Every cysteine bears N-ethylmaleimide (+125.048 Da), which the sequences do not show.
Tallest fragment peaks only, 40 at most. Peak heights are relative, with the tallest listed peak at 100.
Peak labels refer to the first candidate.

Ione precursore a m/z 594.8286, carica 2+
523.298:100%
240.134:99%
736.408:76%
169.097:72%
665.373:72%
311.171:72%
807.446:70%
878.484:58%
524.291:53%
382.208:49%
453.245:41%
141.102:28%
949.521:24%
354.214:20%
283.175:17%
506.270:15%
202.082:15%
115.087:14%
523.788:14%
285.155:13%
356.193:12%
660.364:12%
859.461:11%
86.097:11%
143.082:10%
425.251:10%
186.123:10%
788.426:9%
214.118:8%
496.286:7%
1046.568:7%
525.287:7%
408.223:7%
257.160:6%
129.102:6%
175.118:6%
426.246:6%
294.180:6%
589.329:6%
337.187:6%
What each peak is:
- 523.298: y5
- 240.134: b3
- 736.408: y8
- 169.097: int(AP)
- 665.373: y7
- 311.171: b4
- 807.446: y9
- 878.484: y10
- 382.208: b5
- 453.245: b6
- 141.102: int(AP-28)
- 949.521: y11
- 354.214: a5
- 283.175: a4
- 506.270: b7-18
- 115.087: a2
- 523.788: y12(2+)
- 285.155: int(AAAA)
- 143.082: b2
- 425.251: a6
- 214.118: int(AAA)
- 1046.568: y12
- 175.118: y1
- 426.246: y4
- 337.187: int(AAPP)
Candidate: AAPAAAAAAPPGPR
Est. probability: 99%
Elemental formula: C52H85N17O15
Theoretical neutral mass: 1187.6411 Da
Error: +1.3 ppm
Share of listed intensity explained: 84%
Bond coverage: 9 of 13
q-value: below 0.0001
Order not fixed by the main ion series: P11-P13

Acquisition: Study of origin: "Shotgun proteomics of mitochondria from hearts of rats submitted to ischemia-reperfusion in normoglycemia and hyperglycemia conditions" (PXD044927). Sample from Rattus norvegicus. Experimental condition: material: cardiac mitochondria; treatment: ex vivo ischemia-reperfusion; medium: hyperglycemic Krebs-Henseleit buffer. The proteins were cleaved with trypsin. Acquired on Q Exactive HF.